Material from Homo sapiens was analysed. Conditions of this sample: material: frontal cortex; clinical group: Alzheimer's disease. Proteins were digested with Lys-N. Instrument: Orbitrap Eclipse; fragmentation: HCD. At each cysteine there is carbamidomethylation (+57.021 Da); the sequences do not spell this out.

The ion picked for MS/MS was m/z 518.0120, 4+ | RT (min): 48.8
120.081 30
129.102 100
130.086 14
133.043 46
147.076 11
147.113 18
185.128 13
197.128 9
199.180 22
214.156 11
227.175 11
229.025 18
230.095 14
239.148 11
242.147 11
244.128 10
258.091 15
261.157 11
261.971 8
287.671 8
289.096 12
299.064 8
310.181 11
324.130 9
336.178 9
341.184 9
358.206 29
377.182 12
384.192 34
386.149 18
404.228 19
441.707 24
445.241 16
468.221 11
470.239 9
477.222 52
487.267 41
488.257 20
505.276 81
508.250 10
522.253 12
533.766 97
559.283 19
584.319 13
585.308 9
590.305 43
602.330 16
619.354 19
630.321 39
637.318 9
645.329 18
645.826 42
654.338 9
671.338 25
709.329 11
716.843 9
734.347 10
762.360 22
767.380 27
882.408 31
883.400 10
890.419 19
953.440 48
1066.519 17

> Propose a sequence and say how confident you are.
* KQFTPCQLLADHANSPNK (0.99)

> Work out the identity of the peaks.
147.113: y1; 261.157: y2; 358.206: y3; 445.241: y4; 559.283: y5; 630.321: y6; 767.380: y7; 384.192: y7++; 882.408: y8; 441.707: y8++; 953.440: y9; 477.222: y9++; 1066.519: y10; 533.766: y10++; 590.305: y11++; 654.338: y12++; 734.347: y13++; 522.253: y14+++; 404.228: b3; 505.276: b4; 602.330: b5; 762.360: b6; 890.419: b7; 129.102: y1-H2O; 130.086: y1-NH3; 244.128: y2-NH3; 341.184: y3-NH3; 468.221: y9-H2O++; 645.329: y12-H2O++; 645.826: y12-NH3++; 239.148: b2-H2O; 120.081: b2-H2O++; 487.267: b4-H2O; 488.257: b4-NH3; 584.319: b5-H2O; 585.308: b5-NH3; 185.128: LA internal; 199.180: LL-CO internal; 214.156: QL-CO internal; 227.175: LL internal; 230.095: PC-CO internal; 242.147: QL internal; 258.091: PC internal; 289.096: CQ internal; 324.130: ADH internal; 377.182: QFT internal; 386.149: PCQ internal; 133.043: immonium C(cam)

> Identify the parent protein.
Trifunctional enzyme subunit alpha, mitochondrial (HADHA, P40939), residues 742 to 759.

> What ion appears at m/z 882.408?
Assignment for m/z 882.408: y8, i.e. the last 8 residues (DHANSPNK), charge 1+.

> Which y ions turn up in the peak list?
y1, y2, y3, y4, y5, y6, y7, y8, y9, y10, y11, y12, y13 and y14.

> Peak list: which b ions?
b3, b4, b5, b6 and b7.